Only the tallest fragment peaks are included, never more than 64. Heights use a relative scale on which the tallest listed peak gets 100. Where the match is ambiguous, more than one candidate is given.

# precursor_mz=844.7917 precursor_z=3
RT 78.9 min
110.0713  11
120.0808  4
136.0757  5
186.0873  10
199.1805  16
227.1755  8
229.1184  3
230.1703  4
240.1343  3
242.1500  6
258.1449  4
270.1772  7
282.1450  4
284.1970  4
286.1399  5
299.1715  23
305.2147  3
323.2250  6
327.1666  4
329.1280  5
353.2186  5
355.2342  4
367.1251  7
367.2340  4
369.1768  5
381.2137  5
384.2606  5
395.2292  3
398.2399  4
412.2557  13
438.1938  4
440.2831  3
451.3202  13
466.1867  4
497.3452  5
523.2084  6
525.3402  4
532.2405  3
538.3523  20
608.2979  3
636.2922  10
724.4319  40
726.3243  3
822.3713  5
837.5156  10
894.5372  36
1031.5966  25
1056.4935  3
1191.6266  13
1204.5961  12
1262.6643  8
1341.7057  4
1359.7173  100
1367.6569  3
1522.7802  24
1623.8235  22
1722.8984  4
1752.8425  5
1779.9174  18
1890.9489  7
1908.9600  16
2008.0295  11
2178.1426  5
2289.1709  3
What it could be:
1. ILQGLVEGVTYPAC[+57.0215]HGIWSK[+304.2071]	99%
Share of listed intensity explained: 84%; Order taken from the database: none
Peak identities: 110.0713 imm(H) | 136.0757 imm(Y) | 186.0873 internal-QG | 199.1805 a_2 | 227.1755 b_2 | 229.1184 internal-VE | 240.1343 internal-GVT-H2O | 242.1500 internal-LQ | 258.1449 internal-GVT | 286.1399 internal-VEG | 299.1715 internal-LQG | 305.2147 intact tag | 329.1280 internal-PAC[+57.0215] | 355.2342 b_3 | 384.2606 a_4 | 395.2292 b_4-NH3 | 398.2399 internal-QGLV | 412.2557 b_4 | 451.3202 y_1 | 466.1867 internal-PAC[+57.0215]H | 497.3452 a_5 | 523.2084 internal-PAC[+57.0215]HG | 525.3402 b_5 | 538.3523 y_2 | 636.2922 internal-PAC[+57.0215]HGI | 724.4319 y_3 | 837.5156 y_4 | 894.5372 y_5 | 1031.5966 y_6 | 1191.6266 y_7 | 1262.6643 y_8 | 1341.7057 y_9-H2O | 1359.7173 y_9 | 1522.7802 y_10 | 1623.8235 y_11 | 1722.8984 y_12 | 1779.9174 y_13 | 1890.9489 y_14-H2O | 1908.9600 y_14 | 2008.0295 y_15 | 2178.1426 y_17 | 2289.1709 y_18-NH3

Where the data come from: The material is from Rattus norvegicus. Protease used: trypsin. These spectra were measured on Q Exactive HF.